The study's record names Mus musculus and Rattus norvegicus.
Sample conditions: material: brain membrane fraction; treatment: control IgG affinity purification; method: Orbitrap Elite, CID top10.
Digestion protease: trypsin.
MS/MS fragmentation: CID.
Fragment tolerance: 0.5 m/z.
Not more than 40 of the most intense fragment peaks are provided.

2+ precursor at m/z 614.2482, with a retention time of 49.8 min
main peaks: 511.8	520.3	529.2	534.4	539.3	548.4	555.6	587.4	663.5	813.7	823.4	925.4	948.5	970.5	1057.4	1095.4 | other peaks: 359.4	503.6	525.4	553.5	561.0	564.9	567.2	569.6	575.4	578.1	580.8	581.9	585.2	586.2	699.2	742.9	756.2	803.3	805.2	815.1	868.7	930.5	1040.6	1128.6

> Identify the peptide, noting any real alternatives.
VASFC(+57.02)DHMFN (prob. 99%)

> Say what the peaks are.
529.2: y8++ | 548.4: y4 | 564.9: y9++ | 663.5: y5 | 823.4: y6 | 930.5: b8-H2O | 948.5: b8 | 970.5: y7 | 1040.6: y8-NH3 | 1057.4: y8 | 1095.4: b9 | 1128.6: y9

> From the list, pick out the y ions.
y4, y5, y6, y7, y8 and y9.

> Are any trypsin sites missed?
No.